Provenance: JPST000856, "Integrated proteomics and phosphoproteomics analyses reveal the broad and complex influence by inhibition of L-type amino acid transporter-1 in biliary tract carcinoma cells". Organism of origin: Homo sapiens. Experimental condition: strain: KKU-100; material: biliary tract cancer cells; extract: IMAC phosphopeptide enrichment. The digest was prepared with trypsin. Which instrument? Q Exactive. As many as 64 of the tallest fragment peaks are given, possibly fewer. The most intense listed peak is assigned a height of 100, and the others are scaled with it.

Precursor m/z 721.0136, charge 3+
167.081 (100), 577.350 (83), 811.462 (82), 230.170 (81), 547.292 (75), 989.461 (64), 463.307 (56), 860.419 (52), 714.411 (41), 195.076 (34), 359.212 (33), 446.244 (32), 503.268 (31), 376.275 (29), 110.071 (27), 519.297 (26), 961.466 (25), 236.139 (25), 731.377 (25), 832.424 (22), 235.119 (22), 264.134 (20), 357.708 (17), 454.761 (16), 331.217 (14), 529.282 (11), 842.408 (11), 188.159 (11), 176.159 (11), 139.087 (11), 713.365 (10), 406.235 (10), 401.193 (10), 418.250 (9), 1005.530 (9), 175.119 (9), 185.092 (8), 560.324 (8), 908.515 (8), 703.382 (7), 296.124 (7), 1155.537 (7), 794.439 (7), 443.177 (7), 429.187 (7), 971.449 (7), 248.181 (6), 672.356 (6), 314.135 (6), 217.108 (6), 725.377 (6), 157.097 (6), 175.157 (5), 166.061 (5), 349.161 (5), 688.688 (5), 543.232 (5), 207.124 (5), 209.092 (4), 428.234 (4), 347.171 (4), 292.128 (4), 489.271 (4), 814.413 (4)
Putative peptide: (tmt)-ESTPSEEPS(ph)PPHNSK(tmt)
Confidence: very strong
Modified residues: a TMT 6/10/11-plex tag on the N-terminus, phosphorylation on S9 and a TMT 6/10/11-plex tag on K15
Chemical formula: C83[13C]8H144N21[15N]2O35P
Calculated monoisotopic mass: 2160.0142 Da
Error: +2.2 ppm
Cleavages seen: 12 of 14
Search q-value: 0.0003
Protein match: Rho GTPase-activating protein 21 (ARHGAP21, Q5T5U3)
Protein's organism: Homo sapiens
Matched peaks:
- 376.275: y1
- 463.307: y2
- 577.350: y3
- 714.411: y4
- 357.708: y4^2
- 811.462: y5
- 406.235: y5^2
- 908.515: y6
- 454.761: y6^2
- 359.212: b1
- 446.244: b2
- 547.292: b3
- 731.377: b5
- 860.419: b6
- 989.461: b7
- 560.324: y3-NH3
- 794.439: y5-NH3
- 489.271: y7-H3PO4^2
- 428.234: b2-H2O
- 529.282: b3-H2O
- 713.365: b5-H2O
- 842.408: b6-H2O
- 971.449: b7-H2O
- 1155.537: b9-H3PO4
- 331.217: a1
- 418.250: a2
- 519.297: a3
- 703.382: a5
- 832.424: a6
- 961.466: a7
- 157.097: internal PS-CO
- 167.081: internal PS-H2O
- 185.092: internal PS
- 207.124: internal PH-CO
- 235.119: internal PH
- 296.124: internal PSE-H2O
- 314.135: internal PSE
- 349.161: internal PHN
- 443.177: internal PSEE
- 110.071: imm H
- 230.170: whole tag